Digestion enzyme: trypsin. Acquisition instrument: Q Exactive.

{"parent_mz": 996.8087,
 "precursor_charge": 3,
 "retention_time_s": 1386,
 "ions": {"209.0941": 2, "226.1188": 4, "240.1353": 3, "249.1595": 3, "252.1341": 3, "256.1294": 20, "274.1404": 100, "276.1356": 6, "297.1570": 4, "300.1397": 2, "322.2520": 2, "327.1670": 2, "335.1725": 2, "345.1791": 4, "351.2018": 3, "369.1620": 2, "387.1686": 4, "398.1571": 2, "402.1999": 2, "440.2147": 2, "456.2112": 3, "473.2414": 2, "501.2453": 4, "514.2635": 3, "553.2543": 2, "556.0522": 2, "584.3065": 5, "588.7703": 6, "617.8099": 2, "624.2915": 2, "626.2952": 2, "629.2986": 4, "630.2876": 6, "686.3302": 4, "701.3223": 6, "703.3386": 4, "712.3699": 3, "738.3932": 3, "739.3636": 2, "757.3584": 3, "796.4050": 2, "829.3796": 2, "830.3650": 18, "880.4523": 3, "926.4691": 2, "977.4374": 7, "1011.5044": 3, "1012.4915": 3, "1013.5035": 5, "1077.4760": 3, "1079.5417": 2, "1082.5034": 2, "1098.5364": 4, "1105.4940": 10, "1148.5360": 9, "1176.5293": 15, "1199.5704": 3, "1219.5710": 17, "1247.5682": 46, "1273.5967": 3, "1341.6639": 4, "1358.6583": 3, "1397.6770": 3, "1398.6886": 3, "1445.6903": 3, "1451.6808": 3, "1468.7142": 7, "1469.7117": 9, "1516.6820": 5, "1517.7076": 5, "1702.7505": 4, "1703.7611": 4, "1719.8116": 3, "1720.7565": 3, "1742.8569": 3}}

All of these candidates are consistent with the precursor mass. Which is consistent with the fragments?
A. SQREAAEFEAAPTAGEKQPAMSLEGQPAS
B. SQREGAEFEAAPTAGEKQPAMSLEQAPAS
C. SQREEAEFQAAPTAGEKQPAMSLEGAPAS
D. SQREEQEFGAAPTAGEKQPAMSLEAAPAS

C, which is SQREEAEFQAAPTAGEKQPAMSLEGAPAS. The matched b and y ions number 4 for A, 11 for B, 16 for C and 4 for D.

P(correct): 0.99
What each peak is:
y3 274.1404
y4 345.1791
y5 402.1999
b4 501.2453
b5 630.2876
b6 701.3223
b7 830.3650
b8 977.4374
b9 1105.4940
b9 2+ 553.2543
b10 1176.5293
b10 2+ 588.7703
b11 1247.5682
b11 2+ 624.2915
b13 1445.6903
b16 1702.7505
y3-H2O 256.1294
y4-H2O 327.1670
y11-H2O 1012.4915
y14-H2O 1397.6770
a10 1148.5360
a11 1219.5710
QP internal 226.1188
AAP internal 240.1353
FQ internal 276.1356
QPA internal 297.1570
PAM internal 300.1397
PAMS internal 387.1686
PTAGE internal 456.2112
PTAGEK internal 584.3065
PAMSLE internal 629.2986
y14-H2O M+1 1398.6886
b16 M+1 1703.7611